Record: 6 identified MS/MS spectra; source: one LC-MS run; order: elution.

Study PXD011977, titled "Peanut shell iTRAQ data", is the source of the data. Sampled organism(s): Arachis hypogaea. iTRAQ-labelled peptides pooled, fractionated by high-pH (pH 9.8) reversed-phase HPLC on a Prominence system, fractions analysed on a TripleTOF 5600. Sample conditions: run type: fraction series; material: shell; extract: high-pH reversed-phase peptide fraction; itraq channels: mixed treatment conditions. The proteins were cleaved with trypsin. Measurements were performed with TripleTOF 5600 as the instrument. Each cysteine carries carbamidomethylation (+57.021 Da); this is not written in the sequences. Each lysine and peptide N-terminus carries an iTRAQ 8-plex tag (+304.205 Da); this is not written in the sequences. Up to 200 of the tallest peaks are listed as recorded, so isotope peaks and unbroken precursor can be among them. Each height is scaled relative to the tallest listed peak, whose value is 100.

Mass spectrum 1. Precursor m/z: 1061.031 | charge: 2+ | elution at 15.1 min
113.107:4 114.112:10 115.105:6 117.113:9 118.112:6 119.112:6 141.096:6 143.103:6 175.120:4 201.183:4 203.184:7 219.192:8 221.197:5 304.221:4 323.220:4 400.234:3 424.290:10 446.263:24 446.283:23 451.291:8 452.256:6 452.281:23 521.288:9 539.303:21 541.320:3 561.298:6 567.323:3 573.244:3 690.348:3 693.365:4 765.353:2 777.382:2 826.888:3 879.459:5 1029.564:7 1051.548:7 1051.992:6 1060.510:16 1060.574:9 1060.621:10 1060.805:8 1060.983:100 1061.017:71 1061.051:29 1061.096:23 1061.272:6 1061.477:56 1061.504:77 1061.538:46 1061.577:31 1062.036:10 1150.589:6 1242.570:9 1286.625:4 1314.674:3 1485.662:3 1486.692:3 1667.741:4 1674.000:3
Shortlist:
1. FSPGGESYASGSEDGTIR | fairly high
Mods: only the fixed ones
Ion assignments: 1061.02 = precursor²⁺ | 452.28 = b1 | 446.28 = y4 | 114.11 = tag reporter | 424.29 = a1 | 1242.57 = y12 | 117.11 = tag reporter | 119.11 = tag reporter | 1051.99 = precursor-H2O²⁺ | 115.11 = tag reporter | 118.11 = tag reporter | 561.30 = y5 | 879.46 = b6 | 113.11 = tag reporter | 175.12 = y1 | 690.35 = y6 | 1485.66 = y15 | 777.38 = y7

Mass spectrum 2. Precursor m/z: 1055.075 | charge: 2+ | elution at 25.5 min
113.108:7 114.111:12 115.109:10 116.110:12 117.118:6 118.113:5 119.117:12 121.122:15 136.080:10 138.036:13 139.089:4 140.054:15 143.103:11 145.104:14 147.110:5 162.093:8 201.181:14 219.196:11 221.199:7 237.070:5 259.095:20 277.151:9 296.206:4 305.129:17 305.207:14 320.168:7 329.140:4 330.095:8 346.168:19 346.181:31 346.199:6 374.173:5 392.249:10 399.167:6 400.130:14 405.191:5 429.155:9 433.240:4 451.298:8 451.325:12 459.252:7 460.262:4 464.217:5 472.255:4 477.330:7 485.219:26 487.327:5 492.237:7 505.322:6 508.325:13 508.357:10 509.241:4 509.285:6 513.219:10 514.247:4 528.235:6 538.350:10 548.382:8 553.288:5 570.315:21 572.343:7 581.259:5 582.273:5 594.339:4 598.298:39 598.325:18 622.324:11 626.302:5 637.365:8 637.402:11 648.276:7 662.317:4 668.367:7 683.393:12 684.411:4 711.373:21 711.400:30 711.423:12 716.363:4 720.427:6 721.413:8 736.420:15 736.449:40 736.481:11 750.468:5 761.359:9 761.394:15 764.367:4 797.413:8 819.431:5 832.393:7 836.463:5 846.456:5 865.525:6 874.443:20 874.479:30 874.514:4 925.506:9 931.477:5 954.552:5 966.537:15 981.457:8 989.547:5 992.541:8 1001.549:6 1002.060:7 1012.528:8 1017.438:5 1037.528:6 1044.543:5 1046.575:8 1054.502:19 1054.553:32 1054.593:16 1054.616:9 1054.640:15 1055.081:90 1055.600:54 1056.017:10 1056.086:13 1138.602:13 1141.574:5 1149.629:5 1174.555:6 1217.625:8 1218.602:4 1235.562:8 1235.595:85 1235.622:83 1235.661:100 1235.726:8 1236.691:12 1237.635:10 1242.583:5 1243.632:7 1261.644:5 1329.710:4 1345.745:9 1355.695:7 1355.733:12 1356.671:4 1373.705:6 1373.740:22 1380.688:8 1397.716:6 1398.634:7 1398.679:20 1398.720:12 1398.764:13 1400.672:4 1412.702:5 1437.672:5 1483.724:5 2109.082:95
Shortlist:
1. SLYEQSFTIPTSK | fairly high
Mods: only the fixed ones
Ion assignments: 736.45 = y4 | 1373.74 = b9 | 121.12 = tag reporter | 114.11 = tag reporter | 116.11 = tag reporter | 119.12 = tag reporter | 451.33 = y1 | 1355.73 = b9-H2O | 115.11 = tag reporter | 392.25 = b1 | 538.35 = y2 | 1345.75 = a9 | 925.51 = b5 | 1012.53 = b6 | 1046.58 = precursor-NH3²⁺ | 721.41 = y10²⁺ | 477.33 = a2 | 1243.63 = b8-NH3 | 113.11 = tag reporter | 505.32 = b2 | 117.12 = tag reporter | 487.33 = b2-H2O | 118.11 = tag reporter | 1141.57 = b7-H2O

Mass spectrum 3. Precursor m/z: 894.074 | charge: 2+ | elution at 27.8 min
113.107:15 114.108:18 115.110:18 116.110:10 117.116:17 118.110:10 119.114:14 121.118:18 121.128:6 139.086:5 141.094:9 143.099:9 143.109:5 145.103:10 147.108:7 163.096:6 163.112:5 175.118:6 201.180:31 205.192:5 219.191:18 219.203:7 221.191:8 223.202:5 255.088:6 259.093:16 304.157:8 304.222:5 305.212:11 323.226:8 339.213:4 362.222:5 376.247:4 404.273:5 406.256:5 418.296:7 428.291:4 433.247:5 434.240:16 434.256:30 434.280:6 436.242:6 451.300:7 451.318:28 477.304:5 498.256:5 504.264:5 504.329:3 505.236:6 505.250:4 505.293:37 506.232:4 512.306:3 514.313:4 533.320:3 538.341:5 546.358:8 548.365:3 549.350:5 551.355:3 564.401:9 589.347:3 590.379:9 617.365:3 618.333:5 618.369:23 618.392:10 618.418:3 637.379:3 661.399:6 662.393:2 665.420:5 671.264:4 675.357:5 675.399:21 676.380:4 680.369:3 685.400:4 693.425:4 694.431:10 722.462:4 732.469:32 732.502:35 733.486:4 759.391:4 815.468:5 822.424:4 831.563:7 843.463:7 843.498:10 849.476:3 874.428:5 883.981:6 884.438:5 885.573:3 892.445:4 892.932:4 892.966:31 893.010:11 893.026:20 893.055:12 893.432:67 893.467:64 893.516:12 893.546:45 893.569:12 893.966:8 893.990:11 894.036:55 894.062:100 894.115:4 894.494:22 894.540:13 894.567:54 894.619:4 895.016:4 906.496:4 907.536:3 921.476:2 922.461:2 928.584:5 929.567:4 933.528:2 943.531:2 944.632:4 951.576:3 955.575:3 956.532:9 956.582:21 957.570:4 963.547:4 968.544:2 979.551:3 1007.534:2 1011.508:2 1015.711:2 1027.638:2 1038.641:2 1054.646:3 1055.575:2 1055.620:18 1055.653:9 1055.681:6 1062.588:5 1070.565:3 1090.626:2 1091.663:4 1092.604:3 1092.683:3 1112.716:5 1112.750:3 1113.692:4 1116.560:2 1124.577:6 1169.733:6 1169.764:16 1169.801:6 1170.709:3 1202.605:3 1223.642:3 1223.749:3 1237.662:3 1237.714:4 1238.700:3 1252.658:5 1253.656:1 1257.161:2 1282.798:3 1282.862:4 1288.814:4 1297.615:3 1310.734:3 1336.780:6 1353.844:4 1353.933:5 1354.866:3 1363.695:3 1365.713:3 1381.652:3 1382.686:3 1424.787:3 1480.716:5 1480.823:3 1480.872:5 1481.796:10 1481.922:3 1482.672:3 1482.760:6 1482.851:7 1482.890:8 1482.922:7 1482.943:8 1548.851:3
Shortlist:
1. EAIGPALVPALK | high
Mods: only the fixed ones
Ion assignments: 894.06 = precursor²⁺ | 505.29 = b2 | 732.50 = y4 | 434.26 = b1 | 451.32 = y1 | 618.37 = b3 | 956.58 = b7 | 675.40 = b4 | 121.12 = tag reporter | 114.11 = tag reporter | 115.11 = tag reporter | 117.12 = tag reporter | 1169.76 = y9 | 113.11 = tag reporter | 119.11 = tag reporter | 305.21 = whole tag | 118.11 = tag reporter | 843.50 = b6 | 116.11 = tag reporter | 590.38 = a3 | 564.40 = y2 | 1055.65 = b8 | 831.56 = y5 | 1112.72 = y8 | 477.30 = a2 | 928.58 = a7 | 406.26 = a1 | 1282.86 = y10 | 944.63 = y6 | 618.42 = y3-NH3 | 1223.75 = b10 | 548.37 = y8-NH3²⁺

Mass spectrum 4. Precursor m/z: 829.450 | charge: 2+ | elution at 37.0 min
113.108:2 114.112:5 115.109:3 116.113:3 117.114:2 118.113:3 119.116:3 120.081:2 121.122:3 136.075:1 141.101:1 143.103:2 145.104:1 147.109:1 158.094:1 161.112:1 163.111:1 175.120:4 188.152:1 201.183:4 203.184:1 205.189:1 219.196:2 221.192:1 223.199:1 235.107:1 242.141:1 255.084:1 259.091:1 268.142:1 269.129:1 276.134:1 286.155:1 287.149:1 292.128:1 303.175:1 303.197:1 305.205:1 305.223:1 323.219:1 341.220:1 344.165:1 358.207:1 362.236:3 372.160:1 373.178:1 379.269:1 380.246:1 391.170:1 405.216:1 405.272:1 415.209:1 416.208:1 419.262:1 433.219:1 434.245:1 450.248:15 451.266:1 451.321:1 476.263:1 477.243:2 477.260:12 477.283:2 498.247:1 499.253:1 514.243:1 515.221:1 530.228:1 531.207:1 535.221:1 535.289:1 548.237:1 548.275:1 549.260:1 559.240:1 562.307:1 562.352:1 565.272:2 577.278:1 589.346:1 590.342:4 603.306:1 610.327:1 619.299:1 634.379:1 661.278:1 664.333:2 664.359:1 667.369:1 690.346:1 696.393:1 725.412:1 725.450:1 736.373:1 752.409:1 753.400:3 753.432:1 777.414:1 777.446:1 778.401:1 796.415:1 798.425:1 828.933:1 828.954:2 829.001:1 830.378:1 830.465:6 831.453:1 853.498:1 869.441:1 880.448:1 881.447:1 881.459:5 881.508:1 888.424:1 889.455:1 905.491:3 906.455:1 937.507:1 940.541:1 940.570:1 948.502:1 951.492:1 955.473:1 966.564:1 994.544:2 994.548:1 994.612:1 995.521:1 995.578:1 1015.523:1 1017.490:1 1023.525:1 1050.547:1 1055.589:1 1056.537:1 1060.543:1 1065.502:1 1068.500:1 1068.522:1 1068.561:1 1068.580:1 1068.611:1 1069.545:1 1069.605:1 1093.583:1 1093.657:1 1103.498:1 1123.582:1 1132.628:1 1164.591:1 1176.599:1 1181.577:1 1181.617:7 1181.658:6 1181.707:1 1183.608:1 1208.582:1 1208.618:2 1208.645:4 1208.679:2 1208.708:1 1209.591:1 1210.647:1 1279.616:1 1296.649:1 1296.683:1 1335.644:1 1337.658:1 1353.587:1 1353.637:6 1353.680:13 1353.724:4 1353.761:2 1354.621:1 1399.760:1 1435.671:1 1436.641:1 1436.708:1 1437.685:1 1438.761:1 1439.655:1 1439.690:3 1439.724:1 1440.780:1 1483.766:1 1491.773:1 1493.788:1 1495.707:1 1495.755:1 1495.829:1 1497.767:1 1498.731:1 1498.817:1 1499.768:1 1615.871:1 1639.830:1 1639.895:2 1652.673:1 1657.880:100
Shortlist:
1. GDLYQLVDFQR | high
Mods: only the fixed ones
Ion assignments: 1657.88 = precursor | 450.25 = y3 | 477.26 = b2 | 1181.62 = y9 | 881.46 = b5 | 114.11 = tag reporter | 175.12 = y1 | 1208.65 = b8 | 590.34 = b3 | 121.12 = tag reporter | 905.49 = y7 | 115.11 = tag reporter | 119.12 = tag reporter | 362.24 = b1 | 753.40 = b4 | 118.11 = tag reporter | 116.11 = tag reporter | 117.11 = tag reporter | 113.11 = tag reporter | 565.27 = y4 | 994.54 = b6 | 664.33 = y5 | 1296.65 = y10 | 725.41 = a4 | 1068.56 = y8 | 136.08 = imm. Y | 286.16 = y2-NH3 | 777.41 = y6 | 433.22 = y3-NH3 | 303.18 = y2 | 548.24 = y4-NH3 | 158.09 = y1-NH3 | 1050.55 = y8-H2O | 1164.59 = y9-NH3 | 562.35 = a3 | 1279.62 = y10-NH3 | 341.22 = int. QLV | 1483.77 = b10

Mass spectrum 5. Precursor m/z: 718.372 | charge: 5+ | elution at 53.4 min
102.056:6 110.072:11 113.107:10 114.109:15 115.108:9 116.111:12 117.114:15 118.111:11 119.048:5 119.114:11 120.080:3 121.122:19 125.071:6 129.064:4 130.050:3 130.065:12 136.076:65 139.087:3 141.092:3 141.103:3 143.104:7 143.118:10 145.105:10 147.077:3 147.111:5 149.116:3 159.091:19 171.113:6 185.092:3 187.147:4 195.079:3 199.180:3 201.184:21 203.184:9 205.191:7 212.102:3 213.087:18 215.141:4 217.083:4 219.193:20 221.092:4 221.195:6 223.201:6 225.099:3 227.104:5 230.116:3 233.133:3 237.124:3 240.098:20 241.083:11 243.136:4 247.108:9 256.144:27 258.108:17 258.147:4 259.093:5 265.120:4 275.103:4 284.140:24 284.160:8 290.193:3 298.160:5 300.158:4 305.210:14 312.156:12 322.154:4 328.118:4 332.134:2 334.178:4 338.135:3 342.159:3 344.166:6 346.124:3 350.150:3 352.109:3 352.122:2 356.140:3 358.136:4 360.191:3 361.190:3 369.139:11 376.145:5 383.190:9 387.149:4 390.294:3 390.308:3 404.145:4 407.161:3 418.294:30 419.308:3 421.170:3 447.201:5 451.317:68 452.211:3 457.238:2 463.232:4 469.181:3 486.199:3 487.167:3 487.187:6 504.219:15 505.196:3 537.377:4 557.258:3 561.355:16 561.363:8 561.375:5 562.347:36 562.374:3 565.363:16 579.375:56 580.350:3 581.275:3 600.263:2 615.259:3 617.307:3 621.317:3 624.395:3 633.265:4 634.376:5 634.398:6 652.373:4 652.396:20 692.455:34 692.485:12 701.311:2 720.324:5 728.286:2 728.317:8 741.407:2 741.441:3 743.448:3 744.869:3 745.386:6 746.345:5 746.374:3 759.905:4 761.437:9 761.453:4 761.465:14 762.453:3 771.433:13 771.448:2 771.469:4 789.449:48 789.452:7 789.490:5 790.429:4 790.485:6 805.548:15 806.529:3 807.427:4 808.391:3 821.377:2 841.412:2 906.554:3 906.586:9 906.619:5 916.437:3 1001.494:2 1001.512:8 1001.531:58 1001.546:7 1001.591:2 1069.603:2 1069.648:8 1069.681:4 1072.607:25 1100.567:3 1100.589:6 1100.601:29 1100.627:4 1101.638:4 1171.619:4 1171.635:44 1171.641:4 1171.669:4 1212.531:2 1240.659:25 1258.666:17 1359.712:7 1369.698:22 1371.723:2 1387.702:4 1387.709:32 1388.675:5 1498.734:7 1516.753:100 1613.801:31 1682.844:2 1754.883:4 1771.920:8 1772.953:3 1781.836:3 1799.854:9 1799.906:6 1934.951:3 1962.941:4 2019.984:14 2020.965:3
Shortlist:
1. IFSHPDVASEEPWYGIEQEYTLLQK | high
Mods: only the fixed ones
Ion assignments: 1516.75 = b11 | 451.32 = y1 | 136.08 = imm. Y | 1001.53 = b6 | 579.38 = y2 | 562.35 = y2-NH3 | 692.46 = y3 | 1387.71 = b10 | 1613.80 = b12 | 418.29 = b1 | 1100.60 = b7 | 256.14 = int. PW-CO | 1072.61 = a7 | 1240.66 = b9-H2O | 284.14 = int. PW | 1369.70 = b10-H2O | 240.10 = int. EQ-H2O | 652.40 = b3 | 121.12 = tag reporter | 159.09 = imm. W | 213.09 = int. PD | 1258.67 = b9 | 258.11 = int. EQ | 565.36 = b2 | 504.22 = int. PWYG | 117.11 = tag reporter | 114.11 = tag reporter | 805.55 = y4 | 305.21 = whole tag | 2019.98 = b15 | 771.43 = b4-H2O | 312.16 = int. PDV | 116.11 = tag reporter | 118.11 = tag reporter | 369.14 = int. EQE-H2O | 241.08 = int. EE-H2O | 110.07 = imm. H | 119.11 = tag reporter | 143.12 = int. VA-CO | 113.11 = tag reporter | 906.59 = y5 | 383.19 = int. PDVA | 115.11 = tag reporter | 561.36 = y2-H2O | 1771.92 = y12-NH3 | 1069.65 = y6 | 1498.73 = b11-H2O | 789.45 = b4 | 1359.71 = a10 | 1799.91 = b13 | 102.06 = imm. E | 171.11 = int. VA | 634.38 = b3-H2O | 447.20 = int. PWY | 259.09 = int. EE | 746.35 = int. PWYGIE | 221.09 = int. YG | 322.15 = int. WY-CO | 217.08 = int. SE | 1171.64 = b8 | 1962.94 = b14 | 387.15 = int. EQE | 537.38 = a2 | 761.45 = a4 | 617.31 = int. PWYGI | 421.17 = int. QEY | 346.12 = int. SEE | 350.15 = int. WY | 762.45 = a4+i | 185.09 = int. PD-CO | 225.10 = int. SH | 290.19 = y2²⁺ | 390.29 = a1 | 624.40 = a3 | 1934.95 = a14 | 1001.49 = b15-H2O²⁺

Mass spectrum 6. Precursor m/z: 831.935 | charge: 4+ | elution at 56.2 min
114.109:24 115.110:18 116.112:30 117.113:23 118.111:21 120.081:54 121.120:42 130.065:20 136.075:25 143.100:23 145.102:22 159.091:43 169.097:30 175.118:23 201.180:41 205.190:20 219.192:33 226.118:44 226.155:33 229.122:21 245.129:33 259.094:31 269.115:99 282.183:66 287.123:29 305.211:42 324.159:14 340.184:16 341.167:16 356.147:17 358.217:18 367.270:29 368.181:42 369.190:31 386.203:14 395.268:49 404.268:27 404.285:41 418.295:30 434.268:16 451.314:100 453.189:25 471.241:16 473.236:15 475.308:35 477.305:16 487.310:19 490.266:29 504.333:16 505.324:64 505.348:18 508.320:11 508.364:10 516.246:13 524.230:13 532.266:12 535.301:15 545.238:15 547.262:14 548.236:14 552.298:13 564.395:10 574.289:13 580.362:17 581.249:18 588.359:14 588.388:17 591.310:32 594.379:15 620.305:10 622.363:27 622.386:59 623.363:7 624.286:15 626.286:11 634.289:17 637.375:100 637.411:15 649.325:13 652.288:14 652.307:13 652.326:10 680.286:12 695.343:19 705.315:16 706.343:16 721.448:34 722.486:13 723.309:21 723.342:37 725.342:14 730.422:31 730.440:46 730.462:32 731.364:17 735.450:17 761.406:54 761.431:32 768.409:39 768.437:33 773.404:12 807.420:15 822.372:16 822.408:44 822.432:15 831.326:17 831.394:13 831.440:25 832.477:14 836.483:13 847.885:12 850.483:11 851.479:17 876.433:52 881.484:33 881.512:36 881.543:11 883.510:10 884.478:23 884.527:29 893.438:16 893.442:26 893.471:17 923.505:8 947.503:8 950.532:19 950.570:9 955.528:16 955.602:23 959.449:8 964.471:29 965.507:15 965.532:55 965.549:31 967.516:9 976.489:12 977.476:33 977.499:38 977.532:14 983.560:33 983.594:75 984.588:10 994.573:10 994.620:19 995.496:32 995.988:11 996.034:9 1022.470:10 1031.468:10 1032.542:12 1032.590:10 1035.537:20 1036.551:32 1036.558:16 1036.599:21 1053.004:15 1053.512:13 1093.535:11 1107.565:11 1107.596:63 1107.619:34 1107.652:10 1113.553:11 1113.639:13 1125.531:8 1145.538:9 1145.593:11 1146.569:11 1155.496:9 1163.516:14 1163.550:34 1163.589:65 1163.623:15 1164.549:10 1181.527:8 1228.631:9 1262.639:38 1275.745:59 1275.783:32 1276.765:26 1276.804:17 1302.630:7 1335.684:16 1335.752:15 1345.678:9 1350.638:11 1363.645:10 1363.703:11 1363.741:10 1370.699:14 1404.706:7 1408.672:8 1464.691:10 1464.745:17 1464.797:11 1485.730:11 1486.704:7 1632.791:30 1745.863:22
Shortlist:
1. LGFVEDAAIDPFLFDEQYNTFHK | high
Mods: only the fixed ones
Ion assignments: 451.31 = y1 | 1107.60 = b8 | 622.39 = b3 | 965.53 = b6 | 121.12 = tag reporter | 305.21 = whole tag | 475.31 = b2 | 721.45 = b4 | 1036.55 = b7 | 995.50 = y13²⁺ | 418.30 = b1 | 116.11 = tag reporter | 1632.79 = y10 | 136.08 = imm. Y | 114.11 = tag reporter | 117.11 = tag reporter | 1745.86 = y11 | 118.11 = tag reporter | 950.53 = y5 | 115.11 = tag reporter | 735.45 = y3 | 588.39 = y2 | 1335.68 = b10 | 1053.00 = y14²⁺ | 594.38 = a3 | 1370.70 = y8 | 1053.51 = y14²⁺+i | 836.48 = y4 | 850.48 = b5 | 1485.73 = y9 | 947.50 = b6-H2O | 1302.63 = y19²⁺